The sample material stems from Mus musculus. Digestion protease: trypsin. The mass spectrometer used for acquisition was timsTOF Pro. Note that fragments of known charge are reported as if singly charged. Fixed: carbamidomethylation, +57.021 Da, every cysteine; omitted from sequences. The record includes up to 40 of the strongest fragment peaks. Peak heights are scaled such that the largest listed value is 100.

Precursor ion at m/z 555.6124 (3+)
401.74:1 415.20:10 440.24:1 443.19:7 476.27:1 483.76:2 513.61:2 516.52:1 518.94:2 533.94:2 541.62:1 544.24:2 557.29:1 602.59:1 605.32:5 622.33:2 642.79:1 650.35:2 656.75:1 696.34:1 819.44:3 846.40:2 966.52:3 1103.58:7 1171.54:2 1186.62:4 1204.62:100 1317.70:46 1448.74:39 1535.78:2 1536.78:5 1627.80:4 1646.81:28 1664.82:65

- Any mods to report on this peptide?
  Reportable modification: yes; hydroxyisobutyrylation on K8.

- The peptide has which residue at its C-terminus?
  Lysine, K.

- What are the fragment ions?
  y4 476.27
y5 +E 605.32
y6 +K[+86.0368] 819.44
y7 +F 966.52
y7^2 483.76
y8 +H 1103.58
y9 +T 1204.62
y10 +I 1317.70
y11 +M 1448.74
y12 +S 1535.78
y9-18 1186.62
y10-18^2 650.35
b4-18 443.19
b5-18 544.24
b9-18 1171.54
precursor 1664.82

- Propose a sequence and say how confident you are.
  ESMITHFK[+86.0368]EEISK
Reliability: strong, 90%
Alternative assignments: none in contention

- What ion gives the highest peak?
  The annotation at m/z 1204.62 is y9, which stands for the last 9 residues (THFKEEISK), charge 1+.

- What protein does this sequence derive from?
  Tax1-binding protein 1 homolog (Tax1bp1, Q3UKC1), residues 312 to 324.

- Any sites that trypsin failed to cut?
  Count: 0.